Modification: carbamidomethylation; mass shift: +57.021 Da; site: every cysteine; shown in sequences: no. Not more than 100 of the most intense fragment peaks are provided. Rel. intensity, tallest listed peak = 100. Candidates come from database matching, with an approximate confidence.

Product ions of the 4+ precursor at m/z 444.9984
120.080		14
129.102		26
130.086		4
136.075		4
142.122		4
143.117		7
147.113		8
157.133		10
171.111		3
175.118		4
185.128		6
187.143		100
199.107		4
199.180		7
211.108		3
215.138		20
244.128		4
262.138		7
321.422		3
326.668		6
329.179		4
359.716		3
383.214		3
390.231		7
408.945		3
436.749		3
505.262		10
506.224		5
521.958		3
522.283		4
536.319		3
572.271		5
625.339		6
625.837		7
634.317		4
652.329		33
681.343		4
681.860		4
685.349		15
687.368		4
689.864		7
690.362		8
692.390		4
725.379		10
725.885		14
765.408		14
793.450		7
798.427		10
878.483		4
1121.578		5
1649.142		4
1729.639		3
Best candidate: TLLAEKDQLIFDKDK [0.99]
Modifications: none | Intensity explained: 75% | Protein match: Protein FAM76A (CELE_K04F10.7, O44772) | Residues: 233-247 | Neutral mass: 1775.964 Da | Order not fixed by the main ion series: T1-L2, D7-Q8
Matched peaks: immonium F (120.080), y1-H2O (129.102), y1-NH3 (130.086), y1 (147.113), int. LA-CO (157.133), int. LA (185.128), a2 (187.143), b2 (215.138), y2-H2O (244.128), y2 (262.138), y5++ (326.668), int. AEK (329.179), y6++ (383.214), y3 (390.231), y4 (505.262), int. FDKD (506.224), y10++ (625.339), y10++ isotope (625.837), y5-H2O (634.317), y5 (652.329), y11-NH3++ (681.343), y11++ (689.864), y11++ isotope (690.362), y12++ (725.379), y12++ isotope (725.885), y6 (765.408), y7 (878.483), y9 (1121.578)

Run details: Species sampled: Caenorhabditis elegans. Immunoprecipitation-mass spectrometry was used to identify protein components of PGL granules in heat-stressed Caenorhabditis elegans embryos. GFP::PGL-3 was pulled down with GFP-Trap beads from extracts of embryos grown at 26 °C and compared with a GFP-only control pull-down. Sample details: material: embryos; treatment: heat stress (26 °C); extract: GFP-Trap immunoprecipitation. The sample was digested using trypsin. Instrument: Orbitrap Exploris 480, HCD.